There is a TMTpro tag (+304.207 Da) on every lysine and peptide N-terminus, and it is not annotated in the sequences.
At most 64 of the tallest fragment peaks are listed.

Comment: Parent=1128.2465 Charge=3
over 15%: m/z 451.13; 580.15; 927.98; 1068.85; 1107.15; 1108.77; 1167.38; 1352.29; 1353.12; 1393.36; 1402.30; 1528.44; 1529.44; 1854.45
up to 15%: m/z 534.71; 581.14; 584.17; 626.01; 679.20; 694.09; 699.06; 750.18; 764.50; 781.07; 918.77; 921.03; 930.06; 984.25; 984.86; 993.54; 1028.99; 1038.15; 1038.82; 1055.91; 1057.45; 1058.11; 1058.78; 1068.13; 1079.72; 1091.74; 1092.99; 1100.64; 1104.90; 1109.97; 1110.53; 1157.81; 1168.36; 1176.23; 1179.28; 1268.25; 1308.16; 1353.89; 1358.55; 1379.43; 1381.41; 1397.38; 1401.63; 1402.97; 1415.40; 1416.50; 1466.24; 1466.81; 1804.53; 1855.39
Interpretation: YLISSAEVTM(ox)LPNTYAEADDQAVEK
Probability: 99%
Alternative assignments: nothing close
Modified residues: oxidation on M10
Elemental formula: C136[13C]14H238N30[15N]4O51S
Calculated mass: 3381.7147 Da
Precursor error: +0.9 ppm
Bonds covered: 16 of 24
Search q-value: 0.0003
Observed mass: 3381.718 Da
Residues the ladder does not order: Y1-L2, S5-E7, P12-T14, A18-Q21
Fragment matches: 451.13 -> y1+, 534.71 -> b7++, 580.15 -> y2+, 584.17 -> b8++, 679.20 -> y3+, 694.09 -> b3+, 750.18 -> y4+, 781.07 -> b4+, 918.77 -> y14-H2O++, 921.03 -> b14++, 927.98 -> y14++, 984.86 -> y15++, 1028.99 -> b16-H2O++, 1038.15 -> b16++, 1058.11 -> y16++, 1068.13 -> b7+, 1108.77 -> y17++, 1157.81 -> y18++, 1167.38 -> b8+, 1168.36 -> b8+ 13C, 1179.28 -> y8+, 1268.25 -> b9+, 1352.29 -> b22++, 1379.43 -> y10+, 1397.38 -> b10-H2O+, 1401.63 -> y23++, 1402.30 -> b23++, 1415.40 -> b10+, 1416.50 -> b10+ 13C, 1466.81 -> b24++, 1528.44 -> b11+, 1529.44 -> b11+ 13C, 1854.45 -> y14+, 1855.39 -> y14+ 13C

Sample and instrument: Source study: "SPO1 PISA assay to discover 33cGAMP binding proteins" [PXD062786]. This sample is of Bacillus phage SPO1 origin. Proteins were subjected to digestion with trypsin. Fragment spectra were generated by CID and measured on Orbitrap Eclipse. Fragment masses are of low resolution, good to about 0.5 m/z.